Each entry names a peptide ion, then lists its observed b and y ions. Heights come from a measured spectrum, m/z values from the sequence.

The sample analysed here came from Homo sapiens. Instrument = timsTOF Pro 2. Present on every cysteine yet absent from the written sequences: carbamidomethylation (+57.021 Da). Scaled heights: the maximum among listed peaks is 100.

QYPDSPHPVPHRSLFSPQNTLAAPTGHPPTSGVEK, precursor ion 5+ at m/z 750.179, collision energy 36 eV
(276.155, 53) [y2]
(292.129, 39) [b2]
(555.283, 53) [y11++]
(603.809, 28) [y12++]
(620.325, 32) [y6]
(628.296, 66) [b11++]
(639.328, 44) [y13++]
(674.846, 99) [y14++]
(717.378, 40) [y7]
(731.388, 51) [y15++]
(749.863, 66) [b13++]
(814.430, 100) [y8]
(951.489, 51) [y9]
(971.982, 43) [b17++]
(1008.511, 35) [y10]
(1036.011, 38) [b18++]
(1068.540, 4) [y21++]
(1109.559, 15) [y11]
(1206.611, 12) [y12]
(1277.648, 22) [y13]

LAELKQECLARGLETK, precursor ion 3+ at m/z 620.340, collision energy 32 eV
(248.160, 84) [y2]
(314.171, 100) [b3]
(427.255, 33) [b4]
(486.745, 82) [b8++]
(555.350, 56) [b5]
(588.806, 61) [y10++]
(652.835, 92) [y11++]
(656.856, 42) [b11++]
(683.409, 17) [b6]
(716.882, 78) [y12++]
(741.909, 63) [b13++]
(773.424, 46) [y13++]
(774.447, 25) [y7]
(806.430, 47) [b14++]
(812.451, 49) [b7]
(837.946, 77) [y14++]
(856.954, 67) [b15++]
(873.464, 61) [y15++]
(972.482, 27) [b8]
(1047.562, 45) [y9]
(1176.604, 16) [y10]

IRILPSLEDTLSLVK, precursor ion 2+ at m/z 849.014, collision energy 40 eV
(246.181, 100) [y2]
(446.297, 61) [y4]
(559.381, 86) [y5]
(660.429, 50) [y6]
(775.456, 17) [y7]
(793.529, 61) [b7]
(904.499, 50) [y8]
(922.572, 54) [b8]
(1037.599, 17) [b9]
(1138.647, 55) [b10]
(1314.751, 50) [y12]
(1338.763, 24) [b12]
(1451.847, 39) [b13]
(1550.915, 39) [b14]

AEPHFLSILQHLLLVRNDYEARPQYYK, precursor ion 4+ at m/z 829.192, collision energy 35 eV
(298.140, 57) [b3]
(435.199, 43) [b4]
(463.248, 62) [y7++]
(527.769, 62) [y8++]
(582.267, 38) [b5]
(609.301, 100) [y9++]
(695.351, 68) [b6]
(698.351, 56) [y5]
(907.963, 38) [y14++]
(925.489, 57) [y7]
(964.505, 35) [y15++]
(1008.551, 38) [b9]
(1021.047, 52) [y16++]
(1049.084, 60) [b18++]
(1089.576, 62) [y17++]
(1136.610, 12) [b10]
(1153.606, 69) [y18++]
(1210.148, 65) [y19++]
(1217.595, 37) [y9]

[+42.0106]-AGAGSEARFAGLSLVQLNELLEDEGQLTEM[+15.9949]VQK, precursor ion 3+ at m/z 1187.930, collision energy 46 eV
(374.240, 14) [y3]
(586.247, 8) [b7]
(589.790, 50) [y10++]
(715.375, 54) [b15++]
(742.348, 39) [b8]
(779.405, 100) [b16++]
(835.947, 76) [b17++]
(889.416, 43) [b9]
(957.489, 39) [b19++]
(960.453, 49) [b10]
(1014.031, 75) [b20++]
(1017.475, 57) [b11]
(1067.023, 65) [y18++]
(1070.573, 61) [b21++]
(1116.557, 52) [y19++]
(1130.559, 21) [b12]
(1135.095, 58) [b22++]
(1178.572, 6) [y10]
(1216.615, 54) [y21++]
(1217.591, 36) [b13]
(1257.130, 37) [b24++]
(1406.212, 61) [b27++]
(1422.642, 34) [y12]
(1429.743, 57) [b15]
(1456.735, 46) [b28++]
(1557.802, 65) [b16]
(1670.886, 16) [b17]

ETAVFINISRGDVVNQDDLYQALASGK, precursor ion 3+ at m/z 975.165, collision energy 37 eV
(291.166, 47) [y3]
(302.135, 22) [b3]
(362.203, 54) [y4]
(401.203, 14) [b4]
(475.287, 41) [y5]
(546.325, 58) [y6]
(652.336, 64) [b12++]
(654.825, 54) [y12++]
(661.356, 44) [b6]
(674.383, 38) [y7]
(701.870, 52) [b13++]
(711.847, 92) [y13++]
(751.404, 94) [b14++]
(761.381, 52) [y14++]
(810.915, 49) [y15++]
(837.446, 8) [y8]
(868.429, 100) [y16++]
(888.483, 57) [b8]
(950.531, 29) [y9]
(974.990, 61) [y18++]
(975.515, 39) [b9]
(1018.506, 56) [y19++]
(1044.024, 66) [b19++]
(1065.557, 21) [y10]
(1131.616, 50) [b10]
(1132.069, 54) [y21++]
(1180.584, 35) [y11]
(1188.611, 18) [y22++]
(1188.637, 45) [b11]
(1189.585, 80) [b21++]
(1225.103, 45) [b22++]
(1262.146, 75) [y23++]
(1281.645, 42) [b23++]
(1303.664, 34) [b12]
(1308.643, 26) [y12]
(1311.680, 64) [y24++]
(1317.164, 45) [b24++]
(1422.686, 42) [y13]
(1501.801, 24) [b14]

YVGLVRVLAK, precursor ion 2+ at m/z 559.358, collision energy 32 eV
(263.139, 8) [b2]
(320.160, 18) [b3]
(331.234, 27) [y3]
(433.245, 23) [b4]
(586.404, 7) [y5]
(685.472, 7) [y6]
(688.414, 17) [b6]
(787.482, 8) [b7]
(798.556, 13) [y7]
(855.577, 100) [y8]
(900.567, 22) [b8]
(954.646, 18) [y9]
(971.604, 27) [b9]

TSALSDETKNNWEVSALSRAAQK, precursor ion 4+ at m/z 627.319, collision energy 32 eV
(260.124, 50) [b3]
(373.208, 39) [b4]
(466.270, 49) [y9++]
(515.804, 38) [y10++]
(575.267, 40) [b6]
(580.325, 100) [y11++]
(581.273, 37) [b11++]
(660.379, 35) [y6]
(673.365, 34) [y12++]
(730.386, 61) [y13++]
(773.463, 16) [y7]
(787.408, 48) [y14++]
(844.500, 32) [y8]
(851.455, 23) [y15++]
(867.402, 44) [b16++]
(901.979, 25) [y16++]
(931.532, 40) [y9]
(1024.014, 40) [y18++]
(1030.600, 52) [y10]
(1067.530, 43) [y19++]
(1161.538, 26) [b11]

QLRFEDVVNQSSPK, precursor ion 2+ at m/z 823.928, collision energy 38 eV
(418.230, 65) [y4]
(660.331, 55) [y6]
(759.400, 70) [y7]
(789.389, 52) [b6]
(858.468, 100) [y8]
(888.457, 40) [b7]
(987.526, 8) [b8]
(1101.569, 59) [b9]
(1316.659, 46) [b11]
(1403.691, 49) [b12]

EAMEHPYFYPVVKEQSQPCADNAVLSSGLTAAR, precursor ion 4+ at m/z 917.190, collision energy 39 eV
(246.156, 54) [y2]
(418.241, 46) [y4]
(438.251, 81) [y9++]
(531.325, 45) [y5]
(588.346, 37) [y6]
(598.229, 13) [b5]
(637.839, 54) [y13++]
(675.378, 70) [y7]
(682.803, 53) [b11++]
(732.337, 70) [b12++]
(762.410, 100) [y8]
(801.899, 11) [y16++]
(858.345, 24) [b7]
(875.495, 74) [y9]
(924.935, 43) [b15++]
(968.451, 49) [b16++]
(974.563, 27) [y10]
(1005.413, 25) [b8]
(1032.480, 57) [b17++]
(1045.600, 64) [y11]
(1196.541, 63) [b20++]
(1254.054, 41) [b21++]
(1274.670, 22) [y13]
(1346.594, 51) [b23++]
(1396.128, 50) [b24++]
(1602.790, 28) [y16]

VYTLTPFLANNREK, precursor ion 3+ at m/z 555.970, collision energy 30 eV
(364.187, 50) [b3]
(422.735, 54) [y7++]
(432.257, 42) [y3]
(477.271, 51) [b4]
(544.796, 48) [y9++]
(546.299, 34) [y4]
(578.318, 10) [b5]
(595.320, 100) [y10++]
(651.862, 22) [y11++]
(660.342, 18) [y5]
(702.386, 51) [y12++]
(731.379, 82) [y6]
(783.917, 39) [y13++]
(844.464, 43) [y7]
(991.532, 20) [y8]
(1088.585, 41) [y9]
(1189.632, 33) [y10]

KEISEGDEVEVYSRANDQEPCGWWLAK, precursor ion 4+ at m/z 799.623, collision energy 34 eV
(444.701, 30) [b8++]
(494.235, 45) [b9++]
(509.252, 78) [y8++]
(517.313, 25) [y4]
(558.756, 31) [b10++]
(587.304, 32) [b5]
(608.291, 41) [b11++]
(644.325, 43) [b6]
(695.316, 29) [y11++]
(733.338, 40) [b13++]
(752.338, 26) [y12++]
(759.352, 23) [b7]
(811.389, 34) [b14++]
(865.907, 15) [y14++]
(888.395, 63) [b8]
(920.445, 31) [y7]
(961.442, 24) [b17++]
(987.463, 26) [b9]
(990.955, 35) [y16++]
(1017.497, 100) [y8]
(1025.472, 73) [b18++]
(1089.993, 69) [b19++]
(1105.010, 36) [y18++]
(1116.505, 10) [b10]
(1146.540, 19) [y9]
(1215.574, 3) [b11]
(1340.085, 3) [b23++]
(1433.125, 6) [b24++]